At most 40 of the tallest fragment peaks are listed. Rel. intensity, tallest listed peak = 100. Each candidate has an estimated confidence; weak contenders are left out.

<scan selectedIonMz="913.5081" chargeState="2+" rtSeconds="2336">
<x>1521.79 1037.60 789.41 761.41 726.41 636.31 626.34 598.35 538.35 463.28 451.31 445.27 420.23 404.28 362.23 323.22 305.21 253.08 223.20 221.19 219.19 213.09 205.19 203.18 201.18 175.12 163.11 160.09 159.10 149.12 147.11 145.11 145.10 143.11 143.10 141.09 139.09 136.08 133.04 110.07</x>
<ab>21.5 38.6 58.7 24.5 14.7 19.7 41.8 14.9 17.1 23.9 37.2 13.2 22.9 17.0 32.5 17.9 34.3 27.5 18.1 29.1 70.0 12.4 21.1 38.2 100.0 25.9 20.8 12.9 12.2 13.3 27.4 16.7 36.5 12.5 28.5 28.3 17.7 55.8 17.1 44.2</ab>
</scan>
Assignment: [+304.2054]-GTYYPLTGMSK[+304.2054]
Confidence in the match: 0.99
Modifications: an iTRAQ 8-plex tag on the N-terminus and an iTRAQ 8-plex tag on K11
Precursor error: +6.1 ppm
Cleavages seen: 7 of 10
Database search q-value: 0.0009
Observed mass: 1825.002 Da
Residues the ladder does not order: P5-T7, G8-M9
Explained peaks:
* 136.08 = imm Y
* 362.23 = b1
* 445.27 = b2-H2O
* 451.31 = y1
* 463.28 = b2
* 538.35 = y2
* 598.35 = a3
* 626.34 = b3
* 726.41 = y4
* 761.41 = a4
* 789.41 = b4
* 1037.60 = y7

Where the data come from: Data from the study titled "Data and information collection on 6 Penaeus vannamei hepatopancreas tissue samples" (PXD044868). The biological source of the sample is Penaeus vannamei. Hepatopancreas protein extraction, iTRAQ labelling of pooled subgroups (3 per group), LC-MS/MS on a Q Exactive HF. The enzyme used for digestion was trypsin. Instrument = Q Exactive HF.